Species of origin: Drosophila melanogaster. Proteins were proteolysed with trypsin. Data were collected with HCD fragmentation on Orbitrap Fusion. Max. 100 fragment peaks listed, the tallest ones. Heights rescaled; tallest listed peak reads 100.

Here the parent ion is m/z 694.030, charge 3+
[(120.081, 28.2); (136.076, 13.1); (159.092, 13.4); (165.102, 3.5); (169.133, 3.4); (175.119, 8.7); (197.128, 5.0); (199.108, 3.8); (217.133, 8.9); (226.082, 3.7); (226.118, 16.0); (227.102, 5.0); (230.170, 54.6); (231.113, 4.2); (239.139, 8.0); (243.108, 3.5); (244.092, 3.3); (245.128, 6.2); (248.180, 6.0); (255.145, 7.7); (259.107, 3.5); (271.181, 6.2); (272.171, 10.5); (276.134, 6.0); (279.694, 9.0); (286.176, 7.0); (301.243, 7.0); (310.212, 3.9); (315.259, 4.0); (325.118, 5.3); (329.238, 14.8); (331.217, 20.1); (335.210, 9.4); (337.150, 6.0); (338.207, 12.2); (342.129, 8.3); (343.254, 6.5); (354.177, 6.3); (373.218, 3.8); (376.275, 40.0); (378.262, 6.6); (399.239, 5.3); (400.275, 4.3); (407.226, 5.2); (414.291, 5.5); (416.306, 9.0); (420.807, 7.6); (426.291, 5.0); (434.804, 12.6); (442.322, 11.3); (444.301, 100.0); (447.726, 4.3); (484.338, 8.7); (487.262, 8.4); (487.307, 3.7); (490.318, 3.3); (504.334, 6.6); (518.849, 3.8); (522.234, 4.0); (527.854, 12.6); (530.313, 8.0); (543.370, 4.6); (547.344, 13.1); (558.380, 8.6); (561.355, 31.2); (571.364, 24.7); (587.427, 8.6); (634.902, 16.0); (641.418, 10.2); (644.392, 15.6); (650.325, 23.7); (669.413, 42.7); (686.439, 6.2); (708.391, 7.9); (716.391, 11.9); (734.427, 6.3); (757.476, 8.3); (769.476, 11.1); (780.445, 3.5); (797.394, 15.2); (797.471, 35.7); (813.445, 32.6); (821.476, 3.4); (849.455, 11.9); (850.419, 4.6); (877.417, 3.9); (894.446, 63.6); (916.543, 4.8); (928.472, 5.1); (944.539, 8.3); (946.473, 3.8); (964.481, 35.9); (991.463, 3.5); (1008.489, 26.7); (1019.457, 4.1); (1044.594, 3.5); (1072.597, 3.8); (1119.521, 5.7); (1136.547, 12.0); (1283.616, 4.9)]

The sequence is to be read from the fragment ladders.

At charge 3+, a precursor m/z of 694.030 gives a neutral mass of 2079.068 Da.

y series, reading in from the C-terminus, initial value water plus a proton (19.018):
y1 175.119: +156.101 = R
y2 272.171: +97.052 = P
y3 373.218: +101.047 = T
y4 487.262: +114.044 = N
y5 650.325: +163.063 = Y
y6 797.394: +147.069 = F
y7 894.446: +97.052 = P
y8 1008.489: +114.043 = N
y9 1136.547: +128.058 = Q
y10 1283.616: +147.069 = F
From the last y ion up to MH+: 796.46 = unidentified residues

b ions read from the N-terminal end; the starting point is a proton (1.007):
b1 331.217: +330.210 = T with the terminal +229.16
b2 444.301: +113.084 = L/I
b4 669.413: +225.112 = perhaps P + Q (order unknown)
b5 797.471: +128.058 = Q
b6 944.539: +147.068 = F
b7 1072.597: +128.058 = Q

That gives [TMT6plex]-TL<gap 225.112>QFQNPFYNTPR; these steps do not settle the rest. Any L could be I.

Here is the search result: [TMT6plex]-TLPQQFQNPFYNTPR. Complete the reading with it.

- PQ: calculated 225.111, observed 225.112
Whole peptide: calculated 2079.074 Da, measured 2079.068.

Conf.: near certain
What each peak is:
b2+: 444.301
y7+: 894.446
whole tag: 230.170
b4+: 669.413
b5+: 797.471
immonium F: 120.081
y8+: 1008.489
y5+: 650.325
b1+: 331.217
internal PQ: 226.118
y6+: 797.394
immonium Y: 136.076
y9+: 1136.547
a5+: 769.476
y2+: 272.171
a4+: 641.418
a2+: 416.306
internal PF-CO: 217.133
y1+: 175.119
y4+: 487.262
b6+: 944.539
y2-NH3+: 255.145
internal PQQ: 354.177
internal PF: 245.128
internal QF: 276.134
y9-NH3+: 1119.521
b2-H2O+: 426.291
y10+: 1283.616
a6+: 916.543
y7++: 447.726
internal NPFY: 522.234
y7-NH3+: 877.417
y3+: 373.218
internal TP: 199.108
b7+: 1072.597
y8-NH3+: 991.463
b5-NH3+: 780.445
internal QN: 243.108